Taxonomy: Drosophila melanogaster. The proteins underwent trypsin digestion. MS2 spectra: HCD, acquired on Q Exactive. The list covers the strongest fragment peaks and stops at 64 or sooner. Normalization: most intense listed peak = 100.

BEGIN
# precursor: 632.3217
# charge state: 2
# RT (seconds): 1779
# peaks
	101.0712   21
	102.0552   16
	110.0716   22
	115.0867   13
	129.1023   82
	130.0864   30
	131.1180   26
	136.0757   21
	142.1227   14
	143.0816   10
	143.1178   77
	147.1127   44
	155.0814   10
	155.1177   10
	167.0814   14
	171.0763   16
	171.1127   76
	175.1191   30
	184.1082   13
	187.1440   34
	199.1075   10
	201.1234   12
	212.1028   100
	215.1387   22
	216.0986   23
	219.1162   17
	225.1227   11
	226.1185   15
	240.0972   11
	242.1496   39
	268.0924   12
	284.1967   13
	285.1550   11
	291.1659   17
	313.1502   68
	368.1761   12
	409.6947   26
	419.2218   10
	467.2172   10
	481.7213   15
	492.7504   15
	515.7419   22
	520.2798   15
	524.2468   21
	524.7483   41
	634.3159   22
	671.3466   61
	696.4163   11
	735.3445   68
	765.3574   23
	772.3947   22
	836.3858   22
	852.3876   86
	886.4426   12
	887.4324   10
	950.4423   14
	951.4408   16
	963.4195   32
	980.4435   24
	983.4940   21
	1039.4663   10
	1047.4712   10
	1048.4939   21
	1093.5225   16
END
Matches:
1. AVLQSMNTQGSK (confidence 99%)
Precursor error: -0.0 ppm
Backbone bonds with an ion: 8 of 11
Protein's organism: Drosophila melanogaster
Stretches of unproven order: A1-V2, N7-T8, G10-S11
Peak identities:
- imm. Q, 101.0712
- y1-H2O, 129.1023
- y1-NH3, 130.0864
- a2, 143.1178
- y1, 147.1127
- b2, 171.1127
- b3, 284.1967
- y3, 291.1659
- y4, 419.2218
- y9-H2O^2+, 481.7213
- y6, 634.3159
- y7, 765.3574
- y8, 852.3876
- y9-NH3, 963.4195
- y9, 980.4435
- y10, 1093.5225